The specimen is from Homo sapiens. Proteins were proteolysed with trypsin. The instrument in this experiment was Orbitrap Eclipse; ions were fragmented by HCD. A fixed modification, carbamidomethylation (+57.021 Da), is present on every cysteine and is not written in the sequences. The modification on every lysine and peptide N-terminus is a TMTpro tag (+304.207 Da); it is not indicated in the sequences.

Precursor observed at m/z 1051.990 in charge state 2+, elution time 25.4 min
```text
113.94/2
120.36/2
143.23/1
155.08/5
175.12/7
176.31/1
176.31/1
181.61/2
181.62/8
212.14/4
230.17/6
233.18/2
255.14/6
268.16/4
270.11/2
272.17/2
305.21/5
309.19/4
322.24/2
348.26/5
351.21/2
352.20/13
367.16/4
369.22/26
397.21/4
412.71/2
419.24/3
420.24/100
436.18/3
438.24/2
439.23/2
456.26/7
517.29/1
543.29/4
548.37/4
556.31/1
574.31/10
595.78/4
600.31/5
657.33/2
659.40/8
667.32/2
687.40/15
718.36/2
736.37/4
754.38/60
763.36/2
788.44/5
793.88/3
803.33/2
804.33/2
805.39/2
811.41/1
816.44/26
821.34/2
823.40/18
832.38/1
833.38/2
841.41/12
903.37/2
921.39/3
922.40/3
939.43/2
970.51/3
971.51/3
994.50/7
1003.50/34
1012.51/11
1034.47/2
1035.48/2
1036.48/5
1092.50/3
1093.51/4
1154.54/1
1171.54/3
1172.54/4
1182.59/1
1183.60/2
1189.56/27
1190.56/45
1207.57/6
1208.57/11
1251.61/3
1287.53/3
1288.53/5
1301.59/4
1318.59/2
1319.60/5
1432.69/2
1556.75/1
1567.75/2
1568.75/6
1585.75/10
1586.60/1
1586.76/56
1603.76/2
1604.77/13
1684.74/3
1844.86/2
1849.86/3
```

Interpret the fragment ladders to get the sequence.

Charge 2+ and m/z 1051.990 put the neutral mass of the precursor at 2101.965 Da.

y series, C-terminal end first, starting from the mass of water plus a proton (19.018):
y1 175.12: +156.10 = R
y2 272.17: +97.05 = P
y3 369.22: +97.05 = P
y4 456.26: +87.04 = S
y5 543.29: +87.03 = S
y6 600.31: +57.02 = G
y7 657.33: +57.02 = G
y8 754.38: +97.05 = P
y? 1287.53: +533.15 = an unresolved gap
Taking the last y ion from MH+ leaves 815.44 = an unresolved gap

b ladder from the N-terminus, baseline proton = 1.007:
b1 420.24: +419.23 = D with the terminal +304.21
b2 517.29: +97.05 = P
b3 574.31: +57.02 = G
b4 687.40: +113.09 = L/I
b5 816.44: +129.04 = E
b7 970.51: +154.07 = a gap consistent with G + P
b9 1182.59: +212.08 = a gap consistent with D + P

From b 1182.59, y 754.38 and the neutral mass: 167.01 = S(+79.97)

What the steps support is DPGLE{154.07}{212.08}S(+79.97)PGGSSPPR; they leave the rest open. Read L as L or I.

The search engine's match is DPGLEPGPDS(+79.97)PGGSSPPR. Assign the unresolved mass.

154.07 = PG (calculated 154.074)
212.08 = PD (calculated 212.080)
The peptide's calculated mass is 2101.964 Da.

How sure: 99%
Fragment annotation: 420.24 is b1, 754.38 is y8, 1189.56 is y13-H3PO4, 369.22 is y3, 816.44 is b5, 823.40 is y9-H3PO4, 687.40 is b4, 352.20 is y3-NH3, 1585.75 is y17-H3PO4, 574.31 is b3, 659.40 is a4, 456.26 is y4, 175.12 is y1, 255.14 is y2-NH3, 788.44 is a5, 600.31 is y6, 305.21 is tag ion, 155.08 is internal PG, 1288.53 is y13 13C, 397.21 is internal PGLE, 736.37 is y8-H2O, 367.16 is internal PGPD, 1093.51 is y12-H3PO4 13C, 543.29 is y5, 268.16 is internal PGL, 1092.50 is y12-H3PO4, 1251.61 is b10-H3PO4, 1287.53 is y13, 971.51 is b7 13C, 970.51 is b7, 1035.48 is y11-H3PO4, 272.17 is y2, 903.37 is y9-H2O, 657.33 is y7, 1318.59 is y14-H3PO4, 438.24 is y4-H2O, 351.21 is y3-H2O, 439.23 is y4-NH3, 270.11 is internal GPD, 556.31 is b3-H2O, 517.29 is b2, 1182.59 is b9